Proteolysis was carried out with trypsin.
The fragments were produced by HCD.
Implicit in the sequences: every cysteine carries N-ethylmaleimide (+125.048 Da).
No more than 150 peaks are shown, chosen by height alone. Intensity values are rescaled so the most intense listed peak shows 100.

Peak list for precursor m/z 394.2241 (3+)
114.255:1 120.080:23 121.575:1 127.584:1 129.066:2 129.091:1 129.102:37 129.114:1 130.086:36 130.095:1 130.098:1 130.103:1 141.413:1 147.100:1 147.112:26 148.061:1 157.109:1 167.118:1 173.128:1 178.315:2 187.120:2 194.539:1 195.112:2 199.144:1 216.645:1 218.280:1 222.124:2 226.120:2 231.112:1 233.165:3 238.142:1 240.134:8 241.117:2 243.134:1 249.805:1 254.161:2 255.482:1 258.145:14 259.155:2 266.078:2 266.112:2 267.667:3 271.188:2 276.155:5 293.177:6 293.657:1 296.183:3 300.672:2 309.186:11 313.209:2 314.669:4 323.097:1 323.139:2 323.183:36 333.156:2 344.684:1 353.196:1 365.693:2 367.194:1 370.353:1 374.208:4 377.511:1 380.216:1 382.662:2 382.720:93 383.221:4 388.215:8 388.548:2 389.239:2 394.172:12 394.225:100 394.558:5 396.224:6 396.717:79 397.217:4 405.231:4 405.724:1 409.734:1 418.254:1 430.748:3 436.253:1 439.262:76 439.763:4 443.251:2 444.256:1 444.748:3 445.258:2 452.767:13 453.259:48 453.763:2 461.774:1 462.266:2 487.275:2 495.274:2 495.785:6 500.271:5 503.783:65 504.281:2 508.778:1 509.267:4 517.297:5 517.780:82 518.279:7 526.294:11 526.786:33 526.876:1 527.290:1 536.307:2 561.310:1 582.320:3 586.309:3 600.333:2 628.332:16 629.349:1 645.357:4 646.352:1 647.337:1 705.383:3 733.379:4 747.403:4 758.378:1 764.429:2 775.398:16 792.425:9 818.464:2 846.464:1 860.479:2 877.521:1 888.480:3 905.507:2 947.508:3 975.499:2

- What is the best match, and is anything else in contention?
  RRFGQFIEK (0.99)

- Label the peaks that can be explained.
  147.112 = y1, 276.155 = y2, 389.239 = y3, 536.307 = y4, 313.209 = b2, 157.109 = b2²⁺, 517.297 = b4, 259.155 = b4²⁺, 645.357 = b5, 323.183 = b5²⁺, 792.425 = b6, 396.717 = b6²⁺, 905.507 = b7, 453.259 = b7²⁺, 517.780 = b8²⁺, 129.102 = y1-H2O, 130.086 = y1-NH3, 258.145 = y2-H2O, 646.352 = y5-H2O, 647.337 = y5-NH3, 296.183 = b2-NH3, 443.251 = b3-NH3, 500.271 = b4-NH3, 628.332 = b5-NH3, 314.669 = b5-NH3²⁺, 775.398 = b6-NH3, 888.480 = b7-NH3, 444.748 = b7-NH3²⁺, 508.778 = b8-H2O²⁺, 509.267 = b8-NH3²⁺, 129.114 = a1, 764.429 = a6, 394.225 = prec³⁺, 243.134 = int(IE), 333.156 = int(FGQ), 120.080 = imm F, 394.558 = prec³⁺+i, 397.217 = b6²⁺+i, 444.256 = b3-NH3+i, 453.763 = b7²⁺+i, 518.279 = b8²⁺+i

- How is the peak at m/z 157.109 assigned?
  The peak at m/z 157.109 is assigned to b2²⁺, which represents the first 2 residues (RR), charge 2+.